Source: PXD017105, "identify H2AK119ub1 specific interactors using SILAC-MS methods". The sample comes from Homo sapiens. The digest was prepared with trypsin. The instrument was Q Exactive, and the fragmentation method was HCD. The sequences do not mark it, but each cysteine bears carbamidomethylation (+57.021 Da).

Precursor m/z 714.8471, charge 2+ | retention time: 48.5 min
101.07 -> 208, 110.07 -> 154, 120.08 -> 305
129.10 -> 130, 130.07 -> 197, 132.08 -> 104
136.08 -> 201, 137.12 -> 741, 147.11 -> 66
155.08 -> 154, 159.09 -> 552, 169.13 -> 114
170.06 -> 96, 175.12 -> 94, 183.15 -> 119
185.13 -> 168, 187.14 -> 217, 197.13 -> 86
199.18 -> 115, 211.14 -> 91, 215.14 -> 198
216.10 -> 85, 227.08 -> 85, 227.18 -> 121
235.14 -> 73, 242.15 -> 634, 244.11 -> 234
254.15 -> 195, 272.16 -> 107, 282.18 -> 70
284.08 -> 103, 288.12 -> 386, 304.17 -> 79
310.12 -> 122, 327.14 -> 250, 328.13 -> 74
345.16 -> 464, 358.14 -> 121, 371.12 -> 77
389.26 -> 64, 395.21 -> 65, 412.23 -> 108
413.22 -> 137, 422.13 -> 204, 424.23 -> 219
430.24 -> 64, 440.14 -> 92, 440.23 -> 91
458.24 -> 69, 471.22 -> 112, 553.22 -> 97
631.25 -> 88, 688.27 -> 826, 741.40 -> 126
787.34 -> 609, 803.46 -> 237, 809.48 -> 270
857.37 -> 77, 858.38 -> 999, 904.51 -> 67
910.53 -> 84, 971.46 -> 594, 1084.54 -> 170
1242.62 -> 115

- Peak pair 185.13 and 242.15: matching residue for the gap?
  They sit 57.02 apart, and that matches glycine (G) (residue mass 57.02).

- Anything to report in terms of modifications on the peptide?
  Yes. Modification entry: a heavy SILAC label on R13.

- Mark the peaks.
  {"y1 +R[Label:13C(6)15N(4)]": 185.13, "y2 +G": 242.15, "y4 +ND": 471.22, "y5 +C": 631.25, "y6 +G": 688.27, "y7 +V": 787.34, "y8 +A": 858.38, "y9 +L": 971.46, "y10 +L": 1084.54, "y12 +GT": 1242.62, "b2 +WG": 244.11, "b3 +T": 345.16, "b4 +L": 458.24, "b3-H2O": 327.14, "b4-H2O": 440.23, "a4": 430.24, "internal TL-CO": 187.14, "internal TL-H2O": 197.13, "internal LL-CO": 199.18, "internal TL": 215.14, "internal LL": 227.18, "immonium W": 159.09}

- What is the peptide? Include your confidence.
  WGTLLAVGCNDGR[Label:13C(6)15N(4)] (secure, 99%)

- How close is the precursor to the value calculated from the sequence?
  Since the calculated m/z is 714.8500, the error works out to -4.1 ppm.

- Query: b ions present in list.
  b2, b3 and b4.

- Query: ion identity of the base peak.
  m/z 858.38 is due to y8, that is, the last 8 residues (AVGCNDGR), charge 1+.

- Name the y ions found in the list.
  y1, y2, y4, y5, y6, y7, y8, y9, y10 and y12.